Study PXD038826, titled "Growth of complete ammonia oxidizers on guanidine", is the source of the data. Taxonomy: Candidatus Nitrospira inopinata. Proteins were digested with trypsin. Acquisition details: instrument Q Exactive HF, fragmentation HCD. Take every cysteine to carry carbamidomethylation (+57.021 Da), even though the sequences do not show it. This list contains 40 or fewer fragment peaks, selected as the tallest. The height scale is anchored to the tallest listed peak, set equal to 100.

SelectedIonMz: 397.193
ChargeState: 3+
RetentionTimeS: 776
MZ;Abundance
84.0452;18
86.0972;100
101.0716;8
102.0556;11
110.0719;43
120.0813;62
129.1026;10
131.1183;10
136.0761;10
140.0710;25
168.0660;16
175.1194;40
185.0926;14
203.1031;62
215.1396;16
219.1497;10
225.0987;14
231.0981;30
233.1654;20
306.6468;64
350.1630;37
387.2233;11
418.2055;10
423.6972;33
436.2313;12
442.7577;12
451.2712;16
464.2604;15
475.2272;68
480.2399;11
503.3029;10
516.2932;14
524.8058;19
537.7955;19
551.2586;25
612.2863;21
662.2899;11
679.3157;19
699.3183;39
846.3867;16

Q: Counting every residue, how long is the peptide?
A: Length: 11 residues.

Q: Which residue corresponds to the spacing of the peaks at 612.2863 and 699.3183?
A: The gap comes to 87.0320. The residue that fits is serine (S), residue mass 87.0320.

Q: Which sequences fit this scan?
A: TEIFSHGGGER
Probability correct: 99%

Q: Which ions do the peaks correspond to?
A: immonium E-H2O 84.0452, immonium L/I 86.0972, immonium E 102.0556, immonium H 110.0719, immonium F 120.0813, y(1) 175.1194, a(2) 203.1031, int. SH 225.0987, b(2) 231.0981, y(6)(2+) 306.6468, y(7)(2+) 350.1630, y(4) 418.2055, y(8)(2+) 423.6972, y(5) 475.2272, y(9)(2+) 480.2399, y(6) 612.2863, y(7) 699.3183, y(8) 846.3867